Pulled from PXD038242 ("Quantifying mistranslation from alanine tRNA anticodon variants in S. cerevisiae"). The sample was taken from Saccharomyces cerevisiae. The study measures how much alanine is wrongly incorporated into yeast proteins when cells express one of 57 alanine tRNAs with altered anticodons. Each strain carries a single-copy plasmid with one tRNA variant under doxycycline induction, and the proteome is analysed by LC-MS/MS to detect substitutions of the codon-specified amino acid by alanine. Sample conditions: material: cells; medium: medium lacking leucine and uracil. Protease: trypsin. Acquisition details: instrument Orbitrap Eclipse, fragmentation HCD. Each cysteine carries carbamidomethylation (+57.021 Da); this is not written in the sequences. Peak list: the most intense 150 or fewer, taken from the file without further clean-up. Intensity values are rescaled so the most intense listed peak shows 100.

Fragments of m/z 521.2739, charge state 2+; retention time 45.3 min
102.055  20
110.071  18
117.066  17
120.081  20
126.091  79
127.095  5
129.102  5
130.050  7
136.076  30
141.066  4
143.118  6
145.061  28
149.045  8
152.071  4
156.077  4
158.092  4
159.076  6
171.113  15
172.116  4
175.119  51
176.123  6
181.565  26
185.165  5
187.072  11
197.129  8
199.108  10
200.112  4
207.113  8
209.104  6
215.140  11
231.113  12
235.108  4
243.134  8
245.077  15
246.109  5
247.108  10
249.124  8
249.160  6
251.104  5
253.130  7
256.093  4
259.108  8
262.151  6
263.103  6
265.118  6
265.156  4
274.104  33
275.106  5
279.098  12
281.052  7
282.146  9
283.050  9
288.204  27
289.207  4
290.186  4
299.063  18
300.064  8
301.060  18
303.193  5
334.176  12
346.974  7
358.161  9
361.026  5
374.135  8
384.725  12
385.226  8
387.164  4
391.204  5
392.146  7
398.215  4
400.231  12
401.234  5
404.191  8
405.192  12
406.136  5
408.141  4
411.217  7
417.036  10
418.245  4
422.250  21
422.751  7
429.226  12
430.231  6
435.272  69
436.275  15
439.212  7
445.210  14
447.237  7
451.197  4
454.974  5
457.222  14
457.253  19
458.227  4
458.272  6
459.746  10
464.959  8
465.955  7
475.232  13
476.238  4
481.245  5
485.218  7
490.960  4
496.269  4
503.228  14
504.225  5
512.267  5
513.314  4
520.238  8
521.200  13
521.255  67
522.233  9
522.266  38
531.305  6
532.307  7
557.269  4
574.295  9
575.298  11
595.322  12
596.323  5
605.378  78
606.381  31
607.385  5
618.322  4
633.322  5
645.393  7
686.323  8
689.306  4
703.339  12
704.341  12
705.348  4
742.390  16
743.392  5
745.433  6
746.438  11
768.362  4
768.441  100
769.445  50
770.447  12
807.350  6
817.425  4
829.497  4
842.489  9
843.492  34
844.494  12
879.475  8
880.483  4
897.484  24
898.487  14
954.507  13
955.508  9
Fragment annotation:
| m/z | ion |
|---|---|
| 175.119 | y1 +R |
| 288.204 | y2 +L |
| 435.272 | y3 +F |
| 605.378 | y4 +K[Acetyl] |
| 303.193 | y4²⁺ |
| 768.441 | y5 +Y |
| 384.725 | y5²⁺ |
| 897.484 | y6 +E |
| 954.507 | y7 +G |
| 145.061 | b2 +SG |
| 274.104 | b3 +E |
| 158.092 | y1-NH3 |
| 418.245 | y3-NH3 |
| 879.475 | y6-H2O |
| 256.093 | b3-H2O |
| 117.066 | a2 |
| 246.109 | a3 |
| 512.267 | precursor-H2O²⁺ |
| 481.245 | int YK[Acetyl]F |
| 520.238 | int GEYK[Acetyl] |
| 102.055 | imm. E |
| 120.081 | imm. F |
| 126.091 | imm. K(ac)-NH3 |
| 136.076 | imm. Y |
| 143.118 | imm. K(ac) |
| 127.095 | imm. K(ac)-NH3 M+1 |
| 176.123 | y1 M+1 |
| 275.106 | b3 M+1 |
| 289.207 | y2 M+1 |
| 385.226 | y5²⁺ M+1 |
| 436.275 | y3 M+1 |
| 606.381 | y4 M+1 |
| 607.385 | y4 M+2 |
| 769.445 | y5 M+1 |
| 770.447 | y5 M+2 |
| 880.483 | y6-H2O M+1 |
| 898.487 | y6 M+1 |
| 955.508 | y7 M+1 |
Top hit: SGEYK[Acetyl]FLR
Match confidence: 99%
Other contenders: n/a
Modified residues: acetylation on K5
Calculated mass: 1040.5291 Da
Precursor error: +4.0 ppm
Backbone bonds with an ion: 7 of 7
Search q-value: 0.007
Observed mass: 1040.533 Da